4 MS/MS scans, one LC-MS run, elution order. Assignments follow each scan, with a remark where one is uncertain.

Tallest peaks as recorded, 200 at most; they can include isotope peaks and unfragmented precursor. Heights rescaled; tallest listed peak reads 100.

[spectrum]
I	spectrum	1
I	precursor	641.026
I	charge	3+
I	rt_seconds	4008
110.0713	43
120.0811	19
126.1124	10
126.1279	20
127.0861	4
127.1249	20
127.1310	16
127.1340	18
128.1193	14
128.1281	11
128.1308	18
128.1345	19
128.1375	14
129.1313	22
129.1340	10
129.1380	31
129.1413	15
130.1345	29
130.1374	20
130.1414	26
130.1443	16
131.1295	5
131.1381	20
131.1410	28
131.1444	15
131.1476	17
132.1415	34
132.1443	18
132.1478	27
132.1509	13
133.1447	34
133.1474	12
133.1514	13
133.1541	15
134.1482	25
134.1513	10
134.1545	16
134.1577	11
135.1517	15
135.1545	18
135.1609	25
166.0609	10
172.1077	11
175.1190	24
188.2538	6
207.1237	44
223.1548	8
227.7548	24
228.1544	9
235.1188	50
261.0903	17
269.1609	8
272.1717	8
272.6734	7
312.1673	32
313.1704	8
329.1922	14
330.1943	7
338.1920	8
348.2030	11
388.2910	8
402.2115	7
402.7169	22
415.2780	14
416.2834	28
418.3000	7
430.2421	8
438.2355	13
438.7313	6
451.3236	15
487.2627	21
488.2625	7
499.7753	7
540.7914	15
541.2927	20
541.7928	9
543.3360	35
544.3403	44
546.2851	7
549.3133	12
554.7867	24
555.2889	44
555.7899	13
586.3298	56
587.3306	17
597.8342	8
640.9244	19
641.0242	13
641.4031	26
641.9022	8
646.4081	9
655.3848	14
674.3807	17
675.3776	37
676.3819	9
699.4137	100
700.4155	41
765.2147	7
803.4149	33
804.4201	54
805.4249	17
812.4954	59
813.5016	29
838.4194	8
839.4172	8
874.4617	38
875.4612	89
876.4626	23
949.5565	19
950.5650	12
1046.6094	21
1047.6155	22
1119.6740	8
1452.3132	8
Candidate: (tmtpro)-LQM(ox)E(-h2o)APHIIVGTPGR
Reliability: 30%
Close rivals: none close
Assignments:
* 110.0713 = H immonium
* 126.1279 = tag reporter
* 127.1249 = tag reporter
* 127.1310 = tag reporter
* 127.1340 = tag reporter
* 128.1281 = tag reporter
* 128.1308 = tag reporter
* 128.1345 = tag reporter
* 128.1375 = tag reporter
* 129.1313 = tag reporter
* 129.1340 = tag reporter
* 129.1380 = tag reporter
* 129.1413 = tag reporter
* 130.1345 = tag reporter
* 130.1374 = tag reporter
* 130.1414 = tag reporter
* 130.1443 = tag reporter
* 131.1381 = tag reporter
* 131.1410 = tag reporter
* 131.1444 = tag reporter
* 131.1476 = tag reporter
* 132.1415 = tag reporter
* 132.1443 = tag reporter
* 132.1478 = tag reporter
* 132.1509 = tag reporter
* 133.1447 = tag reporter
* 133.1474 = tag reporter
* 133.1514 = tag reporter
* 133.1541 = tag reporter
* 134.1482 = tag reporter
* 134.1513 = tag reporter
* 134.1545 = tag reporter
* 134.1577 = tag reporter
* 135.1517 = tag reporter
* 135.1545 = tag reporter
* 135.1609 = tag reporter
* 175.1190 = y1
* 207.1237 = PH-CO internal
* 235.1188 = PH internal
* 312.1673 = y3-NH3
* 313.1704 = y3-NH3 isotope
* 329.1922 = y3
* 330.1943 = y3 isotope
* 348.2030 = PHI internal
* 418.3000 = b1
* 430.2421 = y4
* 487.2627 = y5
* 488.2625 = y5 isotope
* 546.2851 = b7-H2O++
* 555.2889 = b7++
* 555.7899 = b7++ isotope
* 586.3298 = y6
* 587.3306 = y6 isotope
* 641.0242 = parent+++
* 675.3776 = b3-H2O
* 676.3819 = b3-H2O isotope
* 699.4137 = y7
* 700.4155 = y7 isotope
* 804.4201 = b4
* 805.4249 = b4 isotope
* 812.4954 = y8
* 813.5016 = y8 isotope
* 875.4612 = b5
* 876.4626 = b5 isotope
* 949.5565 = y9
* 950.5650 = y9 isotope
* 1046.6094 = y10
* 1047.6155 = y10 isotope

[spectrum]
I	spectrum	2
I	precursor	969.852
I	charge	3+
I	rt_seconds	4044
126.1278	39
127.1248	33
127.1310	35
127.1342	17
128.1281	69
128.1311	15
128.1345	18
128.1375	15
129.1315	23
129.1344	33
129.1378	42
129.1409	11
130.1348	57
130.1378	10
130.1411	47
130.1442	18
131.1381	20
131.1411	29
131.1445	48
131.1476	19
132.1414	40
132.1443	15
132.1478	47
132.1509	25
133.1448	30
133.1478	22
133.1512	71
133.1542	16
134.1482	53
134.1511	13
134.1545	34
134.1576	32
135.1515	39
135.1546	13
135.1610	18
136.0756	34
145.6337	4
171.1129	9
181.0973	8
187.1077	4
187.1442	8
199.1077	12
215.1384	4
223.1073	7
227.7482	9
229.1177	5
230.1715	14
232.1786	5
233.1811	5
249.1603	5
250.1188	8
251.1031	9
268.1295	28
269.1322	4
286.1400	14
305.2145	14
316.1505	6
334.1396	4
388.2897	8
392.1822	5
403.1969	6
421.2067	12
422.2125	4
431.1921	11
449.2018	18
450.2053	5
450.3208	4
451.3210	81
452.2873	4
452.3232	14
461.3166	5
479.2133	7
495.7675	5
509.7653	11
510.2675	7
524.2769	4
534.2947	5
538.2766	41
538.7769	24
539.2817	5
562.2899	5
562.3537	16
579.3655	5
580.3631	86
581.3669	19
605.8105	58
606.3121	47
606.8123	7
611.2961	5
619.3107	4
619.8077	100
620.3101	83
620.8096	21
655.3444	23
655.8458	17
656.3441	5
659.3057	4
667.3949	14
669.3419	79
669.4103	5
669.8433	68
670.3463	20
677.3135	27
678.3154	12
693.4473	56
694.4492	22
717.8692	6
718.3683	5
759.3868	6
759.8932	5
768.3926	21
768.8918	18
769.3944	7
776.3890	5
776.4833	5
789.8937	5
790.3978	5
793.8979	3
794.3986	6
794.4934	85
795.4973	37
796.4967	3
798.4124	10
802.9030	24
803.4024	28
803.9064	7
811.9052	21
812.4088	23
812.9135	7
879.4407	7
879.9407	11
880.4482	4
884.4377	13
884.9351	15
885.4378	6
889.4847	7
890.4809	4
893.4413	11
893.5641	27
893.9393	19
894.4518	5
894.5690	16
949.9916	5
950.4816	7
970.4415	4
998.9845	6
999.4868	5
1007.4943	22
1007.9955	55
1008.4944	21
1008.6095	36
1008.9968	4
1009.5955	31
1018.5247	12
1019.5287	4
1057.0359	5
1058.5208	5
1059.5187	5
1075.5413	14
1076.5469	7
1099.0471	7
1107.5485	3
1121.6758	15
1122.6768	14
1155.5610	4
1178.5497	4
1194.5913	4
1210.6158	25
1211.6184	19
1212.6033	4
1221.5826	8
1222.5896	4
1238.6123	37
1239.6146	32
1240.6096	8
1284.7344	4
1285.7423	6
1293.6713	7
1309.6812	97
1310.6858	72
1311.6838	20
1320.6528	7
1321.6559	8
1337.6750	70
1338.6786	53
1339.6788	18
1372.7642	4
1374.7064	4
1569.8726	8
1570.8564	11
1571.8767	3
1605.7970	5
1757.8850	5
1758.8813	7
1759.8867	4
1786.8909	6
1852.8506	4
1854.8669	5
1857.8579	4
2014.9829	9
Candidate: (tmtpro)-RQNGEEGYVPTSYIDVTLEK(tmtpro) via the M+1 peak
Reliability: 99%
Close rivals: none close
Modified residues: a TMTpro tag on the N-terminus and a TMTpro tag on K20
Share of listed intensity explained: 86%
Cleavages seen: 16 of 19
Protein match: Formin-binding protein 1-like (FNBP1L, Q5T0N5)
Species: Homo sapiens
Stretches of unproven order: Q2-E5
Assignments:
* 126.1278 = tag reporter
* 127.1248 = tag reporter
* 127.1310 = tag reporter
* 127.1342 = tag reporter
* 128.1281 = tag reporter
* 128.1311 = tag reporter
* 128.1345 = tag reporter
* 128.1375 = tag reporter
* 129.1315 = tag reporter
* 129.1344 = tag reporter
* 129.1378 = tag reporter
* 129.1409 = tag reporter
* 130.1348 = tag reporter
* 130.1378 = tag reporter
* 130.1411 = tag reporter
* 130.1442 = tag reporter
* 131.1381 = tag reporter
* 131.1411 = tag reporter
* 131.1445 = tag reporter
* 131.1476 = tag reporter
* 132.1414 = tag reporter
* 132.1443 = tag reporter
* 132.1478 = tag reporter
* 132.1509 = tag reporter
* 133.1448 = tag reporter
* 133.1478 = tag reporter
* 133.1512 = tag reporter
* 133.1542 = tag reporter
* 134.1482 = tag reporter
* 134.1511 = tag reporter
* 134.1545 = tag reporter
* 134.1576 = tag reporter
* 135.1515 = tag reporter
* 135.1546 = tag reporter
* 135.1610 = tag reporter
* 136.0756 = Y immonium
* 171.1129 = PT-CO internal
* 181.0973 = PT-H2O internal
* 187.1442 = TL-CO internal
* 199.1077 = PT internal
* 215.1384 = TL internal
* 223.1073 = SY-CO internal
* 229.1177 = ID internal
* 251.1031 = SY internal
* 268.1295 = PTS-H2O internal
* 269.1322 = PTS-H2O internal isotope
* 286.1400 = PTS internal
* 305.2145 = tag ion
* 316.1505 = DVT internal
* 392.1822 = YID internal
* 449.2018 = EGYV internal
* 450.2053 = EGYV internal isotope
* 451.3210 = y1
* 452.3232 = y1 isotope
* 461.3166 = b1
* 479.2133 = SYID internal
* 509.7653 = b6++
* 510.2675 = b6++ isotope
* 538.2766 = b7++
* 538.7769 = b7++ isotope
* 539.2817 = b7++ 2nd isotope
* 562.2899 = PTSYI internal
* 562.3537 = y2-H2O
* 580.3631 = y2
* 581.3669 = y2 isotope
* 611.2961 = b8-NH3++
* 619.8077 = b8++
* 620.3101 = b8++ isotope
* 620.8096 = b8++ 2nd isotope
* 669.3419 = b9++
* 669.8433 = b9++ isotope
* 670.3463 = b9++ 2nd isotope
* 677.3135 = PTSYID internal
* 678.3154 = PTSYID internal isotope
* 693.4473 = y3
* 694.4492 = y3 isotope
* 717.8692 = b10++
* 718.3683 = b10++ isotope
* 759.3868 = b11-H2O++
* 759.8932 = b11-H2O++ isotope
* 768.3926 = b11++
* 768.8918 = b11++ isotope
* 769.3944 = b11++ 2nd isotope
* 776.4833 = y4-H2O
* 794.4934 = y4
* 795.4973 = y4 isotope
* 796.4967 = y4 2nd isotope
* 802.9030 = b12-H2O++
* 803.4024 = b12-NH3++
* 803.9064 = b12-NH3++ isotope
* 811.9052 = b12++
* 812.4088 = b12++ isotope
* 812.9135 = b12++ 2nd isotope
* 884.4377 = b13-H2O++
* 884.9351 = b13-H2O++ isotope
* 885.4378 = b13-H2O++ 2nd isotope
* 889.4847 = b5
* 890.4809 = b5 isotope
* 893.4413 = b13++
* 893.5641 = y5
* 893.9393 = b13++ isotope
* 894.5690 = y5 isotope
* 949.9916 = b14++
* 998.9845 = b15-NH3++
* 999.4868 = b15-NH3++ isotope
* 1007.4943 = b15++
* 1007.9955 = b15++ isotope
* 1008.4944 = b15++ 2nd isotope
* 1008.9968 = b15++ 3rd isotope
* 1018.5247 = b6
* 1019.5287 = b6 isotope
* 1057.0359 = b16++
* 1058.5208 = b7-NH3
* 1059.5187 = b7-NH3 isotope
* 1075.5413 = b7
* 1076.5469 = b7 isotope
* 1099.0471 = b17-NH3++
* 1107.5485 = b17++
* 1121.6758 = y7
* 1122.6768 = y7 isotope
* 1210.6158 = a8
* 1211.6184 = a8 isotope
* 1221.5826 = b8-NH3
* 1222.5896 = b8-NH3 isotope
* 1238.6123 = b8
* 1239.6146 = b8 isotope
* 1240.6096 = b8 2nd isotope
* 1284.7344 = y8
* 1285.7423 = y8 isotope
* 1309.6812 = a9
* 1310.6858 = a9 isotope
* 1311.6838 = a9 2nd isotope
* 1320.6528 = b9-NH3
* 1321.6559 = b9-NH3 isotope
* 1337.6750 = b9
* 1338.6786 = b9 isotope
* 1339.6788 = b9 2nd isotope
* 1569.8726 = y11
* 1605.7970 = b12-NH3

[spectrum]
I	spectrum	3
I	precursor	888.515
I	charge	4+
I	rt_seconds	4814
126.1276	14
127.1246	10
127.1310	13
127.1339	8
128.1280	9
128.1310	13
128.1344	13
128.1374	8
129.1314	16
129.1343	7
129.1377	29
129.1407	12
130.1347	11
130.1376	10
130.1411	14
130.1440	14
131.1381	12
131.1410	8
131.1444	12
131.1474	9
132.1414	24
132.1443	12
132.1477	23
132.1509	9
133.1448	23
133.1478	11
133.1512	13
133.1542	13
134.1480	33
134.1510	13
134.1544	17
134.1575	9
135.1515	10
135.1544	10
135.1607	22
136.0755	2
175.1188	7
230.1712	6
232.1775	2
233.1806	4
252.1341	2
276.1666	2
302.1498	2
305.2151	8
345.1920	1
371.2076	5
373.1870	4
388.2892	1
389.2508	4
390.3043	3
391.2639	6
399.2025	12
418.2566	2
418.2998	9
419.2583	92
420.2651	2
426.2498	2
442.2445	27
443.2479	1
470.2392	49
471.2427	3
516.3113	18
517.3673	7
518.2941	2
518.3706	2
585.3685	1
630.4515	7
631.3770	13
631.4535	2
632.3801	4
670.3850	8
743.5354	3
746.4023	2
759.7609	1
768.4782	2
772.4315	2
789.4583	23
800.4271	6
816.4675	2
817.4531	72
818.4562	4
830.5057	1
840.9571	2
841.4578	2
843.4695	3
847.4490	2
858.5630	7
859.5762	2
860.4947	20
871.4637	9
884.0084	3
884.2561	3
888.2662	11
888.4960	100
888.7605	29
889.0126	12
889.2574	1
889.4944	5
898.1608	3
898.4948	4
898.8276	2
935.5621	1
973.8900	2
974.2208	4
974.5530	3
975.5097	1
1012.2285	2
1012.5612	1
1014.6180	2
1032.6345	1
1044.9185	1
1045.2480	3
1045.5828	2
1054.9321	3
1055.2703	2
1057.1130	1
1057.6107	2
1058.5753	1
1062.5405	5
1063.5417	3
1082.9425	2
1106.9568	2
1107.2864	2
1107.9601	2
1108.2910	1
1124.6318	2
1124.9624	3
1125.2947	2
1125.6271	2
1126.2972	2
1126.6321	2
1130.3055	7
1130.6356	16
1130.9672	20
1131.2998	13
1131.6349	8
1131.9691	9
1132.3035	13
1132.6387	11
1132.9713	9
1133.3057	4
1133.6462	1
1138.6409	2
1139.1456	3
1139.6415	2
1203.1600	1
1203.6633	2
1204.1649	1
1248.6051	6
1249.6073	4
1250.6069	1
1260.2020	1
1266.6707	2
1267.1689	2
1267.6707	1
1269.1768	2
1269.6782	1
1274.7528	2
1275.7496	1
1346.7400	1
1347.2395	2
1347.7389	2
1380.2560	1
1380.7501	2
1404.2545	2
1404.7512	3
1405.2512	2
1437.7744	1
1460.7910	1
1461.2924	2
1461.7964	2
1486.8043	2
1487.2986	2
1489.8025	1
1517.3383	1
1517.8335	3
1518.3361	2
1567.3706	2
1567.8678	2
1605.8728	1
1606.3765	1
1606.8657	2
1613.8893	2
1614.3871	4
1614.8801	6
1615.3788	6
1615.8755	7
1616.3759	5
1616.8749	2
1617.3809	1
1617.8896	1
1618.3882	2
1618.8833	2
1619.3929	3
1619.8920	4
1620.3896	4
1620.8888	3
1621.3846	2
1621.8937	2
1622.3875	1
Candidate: (tmtpro)-IVLLDSSLEYK(tmtpro)K(tmtpro)GESQTDIEITR via the M+1 peak
Reliability: 99%
Close rivals: none close
Modified residues: a TMTpro tag on the N-terminus, a TMTpro tag on K11 and a TMTpro tag on K12
Share of listed intensity explained: 47%
Cleavages seen: 20 of 22
Protein match: T-complex protein 1 subunit gamma (CCT3, P49368)
Species: Homo sapiens
Stretches of unproven order: G13-E14
Assignments:
* 126.1276 = tag reporter
* 127.1246 = tag reporter
* 127.1310 = tag reporter
* 127.1339 = tag reporter
* 128.1280 = tag reporter
* 128.1310 = tag reporter
* 128.1344 = tag reporter
* 128.1374 = tag reporter
* 129.1314 = tag reporter
* 129.1343 = tag reporter
* 129.1377 = tag reporter
* 129.1407 = tag reporter
* 130.1347 = tag reporter
* 130.1376 = tag reporter
* 130.1411 = tag reporter
* 130.1440 = tag reporter
* 131.1381 = tag reporter
* 131.1410 = tag reporter
* 131.1444 = tag reporter
* 131.1474 = tag reporter
* 132.1414 = tag reporter
* 132.1443 = tag reporter
* 132.1477 = tag reporter
* 132.1509 = tag reporter
* 133.1448 = tag reporter
* 133.1478 = tag reporter
* 133.1512 = tag reporter
* 133.1542 = tag reporter
* 134.1480 = tag reporter
* 134.1510 = tag reporter
* 134.1544 = tag reporter
* 134.1575 = tag reporter
* 135.1515 = tag reporter
* 135.1544 = tag reporter
* 135.1607 = tag reporter
* 136.0755 = Y immonium
* 175.1188 = y1
* 276.1666 = y2
* 305.2151 = tag ion
* 389.2508 = y3
* 390.3043 = a1
* 418.2998 = b1
* 517.3673 = b2
* 518.2941 = y4
* 518.3706 = b2 isotope
* 630.4515 = b3
* 631.3770 = y5
* 631.4535 = b3 isotope
* 632.3801 = y5 isotope
* 743.5354 = b4
* 746.4023 = y6
* 840.9571 = y12++
* 841.4578 = y12++ isotope
* 847.4490 = y7
* 858.5630 = b5
* 884.0084 = parent-NH3++++
* 884.2561 = parent-NH3++++ isotope
* 888.2662 = parent++++
* 898.1608 = y18+++
* 898.4948 = y18+++ isotope
* 898.8276 = y18+++ 2nd isotope
* 935.5621 = b11++
* 973.8900 = b18+++
* 974.2208 = b18+++ isotope
* 974.5530 = b18+++ 2nd isotope
* 975.5097 = y8
* 1014.6180 = b7-H2O
* 1032.6345 = b7
* 1044.9185 = y22+++
* 1045.2480 = y22+++ isotope
* 1045.5828 = y22+++ 2nd isotope
* 1057.1130 = y13++
* 1057.6107 = y13++ isotope
* 1062.5405 = y9
* 1063.5417 = y9 isotope
* 1138.6409 = y14++
* 1139.1456 = y14++ isotope
* 1139.6415 = y14++ 2nd isotope
* 1203.1600 = y15++
* 1203.6633 = y15++ isotope
* 1204.1649 = y15++ 2nd isotope
* 1248.6051 = y11
* 1249.6073 = y11 isotope
* 1250.6069 = y11 2nd isotope
* 1274.7528 = b9
* 1275.7496 = b9 isotope
* 1346.7400 = y18++
* 1347.2395 = y18++ isotope
* 1347.7389 = y18++ 2nd isotope
* 1404.2545 = y19++
* 1404.7512 = y19++ isotope
* 1405.2512 = y19++ 2nd isotope
* 1460.7910 = y20++
* 1461.2924 = y20++ isotope
* 1461.7964 = y20++ 2nd isotope
* 1517.3383 = y21++
* 1517.8335 = y21++ isotope
* 1518.3361 = y21++ 2nd isotope

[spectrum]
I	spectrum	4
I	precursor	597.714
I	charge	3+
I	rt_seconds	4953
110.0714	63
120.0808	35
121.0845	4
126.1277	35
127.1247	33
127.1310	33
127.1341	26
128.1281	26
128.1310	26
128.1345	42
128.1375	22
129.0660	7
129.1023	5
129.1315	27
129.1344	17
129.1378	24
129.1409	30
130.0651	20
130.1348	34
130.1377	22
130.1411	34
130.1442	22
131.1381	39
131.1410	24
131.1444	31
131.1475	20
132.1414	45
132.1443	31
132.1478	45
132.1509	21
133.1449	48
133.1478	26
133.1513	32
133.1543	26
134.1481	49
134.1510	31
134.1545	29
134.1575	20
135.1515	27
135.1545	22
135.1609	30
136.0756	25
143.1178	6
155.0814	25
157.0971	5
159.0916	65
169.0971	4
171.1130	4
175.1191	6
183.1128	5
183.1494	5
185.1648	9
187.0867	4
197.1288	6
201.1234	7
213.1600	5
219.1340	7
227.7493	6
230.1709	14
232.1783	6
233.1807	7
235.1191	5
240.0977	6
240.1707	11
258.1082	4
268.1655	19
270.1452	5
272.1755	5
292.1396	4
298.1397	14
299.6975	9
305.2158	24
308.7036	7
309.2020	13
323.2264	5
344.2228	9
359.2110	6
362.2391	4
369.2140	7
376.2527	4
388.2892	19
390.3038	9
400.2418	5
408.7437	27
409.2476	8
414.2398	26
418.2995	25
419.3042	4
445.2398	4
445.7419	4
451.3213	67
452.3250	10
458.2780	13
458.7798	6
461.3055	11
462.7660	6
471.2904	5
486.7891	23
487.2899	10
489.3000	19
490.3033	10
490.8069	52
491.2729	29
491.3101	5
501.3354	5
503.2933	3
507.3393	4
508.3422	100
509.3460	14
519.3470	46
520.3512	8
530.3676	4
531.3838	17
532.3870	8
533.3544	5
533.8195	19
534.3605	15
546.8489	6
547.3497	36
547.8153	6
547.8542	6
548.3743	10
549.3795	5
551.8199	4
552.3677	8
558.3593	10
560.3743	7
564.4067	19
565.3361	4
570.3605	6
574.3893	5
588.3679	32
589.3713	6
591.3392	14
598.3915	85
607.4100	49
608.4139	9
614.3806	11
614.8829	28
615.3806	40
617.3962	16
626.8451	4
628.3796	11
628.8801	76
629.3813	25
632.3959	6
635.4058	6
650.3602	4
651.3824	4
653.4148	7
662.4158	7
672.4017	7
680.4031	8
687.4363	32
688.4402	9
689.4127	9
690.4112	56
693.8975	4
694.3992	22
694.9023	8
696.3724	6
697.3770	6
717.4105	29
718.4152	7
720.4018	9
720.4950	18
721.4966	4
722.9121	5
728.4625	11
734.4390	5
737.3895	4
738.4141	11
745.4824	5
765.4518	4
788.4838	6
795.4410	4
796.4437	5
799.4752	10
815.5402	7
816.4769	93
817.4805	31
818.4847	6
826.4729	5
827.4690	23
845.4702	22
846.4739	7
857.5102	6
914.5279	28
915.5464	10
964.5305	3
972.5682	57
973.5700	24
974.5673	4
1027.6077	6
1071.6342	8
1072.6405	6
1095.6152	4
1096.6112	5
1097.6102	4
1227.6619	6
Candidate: (tmtpro)-ITPAEVGVLVGK(tmtpro)
Reliability: 99%
Close rivals: none close
Modified residues: a TMTpro tag on the N-terminus and a TMTpro tag on K12
Share of listed intensity explained: 52%
Cleavages seen: 11 of 11
Protein match: Profilin-1 (PFN1, P07737)
Species: Homo sapiens
Stretches of unproven order: none
Assignments:
* 126.1277 = tag reporter
* 127.1247 = tag reporter
* 127.1310 = tag reporter
* 127.1341 = tag reporter
* 128.1281 = tag reporter
* 128.1310 = tag reporter
* 128.1345 = tag reporter
* 128.1375 = tag reporter
* 129.1315 = tag reporter
* 129.1344 = tag reporter
* 129.1378 = tag reporter
* 129.1409 = tag reporter
* 130.1348 = tag reporter
* 130.1377 = tag reporter
* 130.1411 = tag reporter
* 130.1442 = tag reporter
* 131.1381 = tag reporter
* 131.1410 = tag reporter
* 131.1444 = tag reporter
* 131.1475 = tag reporter
* 132.1414 = tag reporter
* 132.1443 = tag reporter
* 132.1478 = tag reporter
* 132.1509 = tag reporter
* 133.1449 = tag reporter
* 133.1478 = tag reporter
* 133.1513 = tag reporter
* 133.1543 = tag reporter
* 134.1481 = tag reporter
* 134.1510 = tag reporter
* 134.1545 = tag reporter
* 134.1575 = tag reporter
* 135.1515 = tag reporter
* 135.1545 = tag reporter
* 135.1609 = tag reporter
* 270.1452 = TPA internal
* 298.1397 = PAE internal
* 305.2158 = tag ion
* 390.3038 = a1
* 418.2995 = b1
* 419.3042 = b1 isotope
* 451.3213 = y1
* 452.3250 = y1 isotope
* 501.3354 = b2-H2O
* 508.3422 = y2
* 509.3460 = y2 isotope
* 519.3470 = b2
* 520.3512 = b2 isotope
* 588.3679 = y9++
* 607.4100 = y3
* 608.4139 = y3 isotope
* 628.3796 = y10-NH3++
* 687.4363 = b4
* 688.4402 = b4 isotope
* 720.4950 = y4
* 721.4966 = y4 isotope
* 788.4838 = a5
* 816.4769 = b5
* 817.4805 = b5 isotope
* 818.4847 = b5 2nd isotope
* 915.5464 = b6
* 972.5682 = b7
* 973.5700 = b7 isotope
* 974.5673 = b7 2nd isotope
* 1071.6342 = b8
* 1072.6405 = b8 isotope

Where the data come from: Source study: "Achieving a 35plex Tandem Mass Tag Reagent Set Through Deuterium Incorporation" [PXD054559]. The sample was sourced from Homo sapiens. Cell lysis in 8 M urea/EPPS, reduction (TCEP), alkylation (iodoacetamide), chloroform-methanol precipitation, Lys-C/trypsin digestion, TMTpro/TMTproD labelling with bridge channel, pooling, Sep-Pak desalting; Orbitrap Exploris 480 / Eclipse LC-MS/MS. The sample: material: cells. The protease used was trypsin. The spectra were recorded with HCD fragmentation.